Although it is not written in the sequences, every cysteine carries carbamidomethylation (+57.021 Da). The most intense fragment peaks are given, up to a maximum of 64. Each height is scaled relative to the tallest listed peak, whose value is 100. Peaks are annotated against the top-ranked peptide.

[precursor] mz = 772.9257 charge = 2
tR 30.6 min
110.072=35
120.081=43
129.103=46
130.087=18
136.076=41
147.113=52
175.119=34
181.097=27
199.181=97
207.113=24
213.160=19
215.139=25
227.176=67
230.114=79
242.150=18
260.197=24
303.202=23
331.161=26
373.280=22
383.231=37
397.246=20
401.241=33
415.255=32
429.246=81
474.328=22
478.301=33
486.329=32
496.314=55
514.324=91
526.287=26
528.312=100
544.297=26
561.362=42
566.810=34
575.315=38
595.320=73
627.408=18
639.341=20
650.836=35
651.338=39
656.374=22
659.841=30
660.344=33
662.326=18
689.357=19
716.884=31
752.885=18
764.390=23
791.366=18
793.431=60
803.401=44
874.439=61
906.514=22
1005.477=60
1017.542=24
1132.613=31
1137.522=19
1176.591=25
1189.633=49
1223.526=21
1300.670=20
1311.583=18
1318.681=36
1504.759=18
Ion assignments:
imm H	110.07
y1-H2O+	129.10
y1-NH3+	130.09
y1+	147.11
a2+	199.18
b2+	227.18
y3+	303.20
y5+	528.31
y10++	566.81
y11++	595.32
b6+	639.34
y12-H2O++	650.84
y12-H2O++ M+1	651.34
y6+	656.37
y12++	659.84
y12++ M+1	660.34
y7+	793.43
y8+	906.51
b9+	1017.54
y10+	1132.61
y11+	1189.63
y12-H2O+	1300.67
y12+	1318.68
Call: LLEGPELHQPQGVK
Probability correct: 0.99
Modifications: none | Precursor error: +0.7 ppm | Source protein: Multifunctional fusion protein (LOC116293545, A0A6P8HW32) | Precursor neutral mass: 1543.837 Da

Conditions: Material from Actinia fragacea was analysed. Sample conditions: extract: SDT buffer protein extract, trypsin digest. Digestion of the proteins employed trypsin. How were the spectra acquired? On Q Exactive HF, using HCD.